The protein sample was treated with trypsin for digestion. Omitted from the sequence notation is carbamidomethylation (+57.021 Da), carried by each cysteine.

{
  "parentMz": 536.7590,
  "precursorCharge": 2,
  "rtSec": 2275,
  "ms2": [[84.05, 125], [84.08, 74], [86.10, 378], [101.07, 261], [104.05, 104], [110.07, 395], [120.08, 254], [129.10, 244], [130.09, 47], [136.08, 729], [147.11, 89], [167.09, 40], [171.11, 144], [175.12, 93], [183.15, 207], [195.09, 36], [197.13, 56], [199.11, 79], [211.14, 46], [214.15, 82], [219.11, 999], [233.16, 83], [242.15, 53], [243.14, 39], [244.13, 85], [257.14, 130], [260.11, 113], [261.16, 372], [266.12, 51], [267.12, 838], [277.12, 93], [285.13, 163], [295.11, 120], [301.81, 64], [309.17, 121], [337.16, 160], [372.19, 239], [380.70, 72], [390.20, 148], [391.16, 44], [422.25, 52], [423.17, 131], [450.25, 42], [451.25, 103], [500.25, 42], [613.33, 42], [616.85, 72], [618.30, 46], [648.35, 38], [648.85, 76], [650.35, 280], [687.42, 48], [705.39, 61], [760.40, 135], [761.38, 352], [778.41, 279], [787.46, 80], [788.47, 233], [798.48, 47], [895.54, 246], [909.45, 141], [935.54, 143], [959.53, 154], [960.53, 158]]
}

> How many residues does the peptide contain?
8 residues in total.

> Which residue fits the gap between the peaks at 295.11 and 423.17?
Measured gap 128.06 versus residue mass 128.06: a match to glutamine (Q).

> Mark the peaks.
84.05	immonium E-H2O
84.08	immonium K-NH3
86.10	immonium L/I
101.07	immonium Q
104.05	immonium M
120.08	immonium F
129.10	y1-H2O
130.09	y1-NH3
136.08	immonium Y
147.11	y1
214.15	int QI-CO
242.15	int QI
244.13	y2-NH3
260.11	int MQ
261.16	y2
267.12	a2
277.12	int FE
295.11	b2
372.19	y3-H2O
380.70	y6-H2O^2
390.20	y3
391.16	int FEN
423.17	b3
650.35	y5
760.40	y6-H2O
761.38	y6-NH3
778.41	y6
909.45	y7

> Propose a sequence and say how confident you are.
- YMQIFENK: 99%

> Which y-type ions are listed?
y1, y2, y3, y5, y6 and y7.

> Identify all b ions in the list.
b2 and b3.

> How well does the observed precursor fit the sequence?
m/z calculated: 536.7602. Resulting error: -2.3 ppm.